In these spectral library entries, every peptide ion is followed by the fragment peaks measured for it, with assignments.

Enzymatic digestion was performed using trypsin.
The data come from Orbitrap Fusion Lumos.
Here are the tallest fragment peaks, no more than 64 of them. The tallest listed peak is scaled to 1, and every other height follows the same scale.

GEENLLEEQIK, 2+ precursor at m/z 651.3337
129.102:0.217 y1-H2O
130.086:0.093 y1-NH3
136.075:0.135
141.066:0.135
147.112:0.192 y1
153.066:0.060
158.092:0.061
159.076:0.304 a2
170.092:0.374
175.119:0.241
185.165:0.195
187.071:0.384 b2
200.139:0.079
213.160:0.108
218.095:0.283
226.082:0.115
229.064:0.062
230.114:0.105
239.153:0.060
241.083:0.068
243.134:0.109
244.093:0.205
246.089:0.104
258.108:0.103
260.196:0.122 y2
294.145:0.059
317.175:0.068
338.182:0.948
369.141:0.097 int EEQ-H2O
370.244:0.075 y3-H2O
371.228:0.085 y3-NH3
372.177:0.084 int LEE
385.125:0.079
387.150:0.135 int EEQ
388.256:0.074 y3
430.160:0.078 b4
453.213:0.127
455.262:0.097
498.222:0.136
499.287:0.092 y4-H2O
500.236:0.147 int LEEQ
517.299:0.345 y4
526.218:0.067 b5-NH3
543.243:0.087 b5
582.254:0.296
611.300:0.062
613.319:0.059
628.331:0.125 y5-H2O
646.341:0.672 y5
681.321:0.283
688.332:0.081
759.425:1.000 y6
812.361:0.497
817.374:0.086
872.507:0.197 y7
927.389:0.740
977.406:0.147
986.544:0.341 y8
1038.427:0.335
1055.449:0.556
1090.492:0.176
1115.593:0.119 y9
1196.473:0.313
1236.621:0.082
Conf.: 0.99

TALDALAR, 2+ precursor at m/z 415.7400
91.056:0.035
110.071:0.062
112.087:0.024 R-NH3 immonium
120.081:0.178
127.087:0.081
129.102:0.104
130.086:0.033
136.076:0.030
143.118:0.021
145.097:0.761 a2
147.113:0.056
155.081:0.079 b2-H2O
157.134:0.087 int AL-CO
158.092:0.058 y1-NH3
159.091:0.018
173.092:0.410 b2
175.119:0.307 y1
183.113:0.031
183.149:0.020
185.128:0.074 int AL
187.071:0.029 int DA
187.144:0.057
197.129:0.022
201.123:0.187
215.139:0.030
226.156:0.024
229.124:0.121
246.156:0.058 y2
254.150:0.035
261.155:0.032
268.166:0.019 b3-H2O
288.204:0.025
300.156:0.205 int ALD
342.213:0.041 y3-NH3
344.977:0.066
359.240:0.072 y3
361.184:0.047
371.193:0.040 int ALDA
375.234:0.021
376.186:0.017
413.248:0.034 y4-NH3
430.277:0.771 y4
446.273:0.067
458.171:0.018
476.210:0.023
489.243:0.019
528.275:0.037 y5-NH3
545.305:0.888 y5
559.354:0.110
563.243:0.077
571.257:0.026
602.349:0.024
611.242:0.028
617.351:0.025
640.375:0.020 y6-H2O
641.362:0.020 y6-NH3
645.401:0.029
658.389:1.000 y6
676.325:0.070
683.291:0.018
690.946:0.201
717.385:0.023
729.424:0.196 y7
831.437:0.062
Conf.: 0.99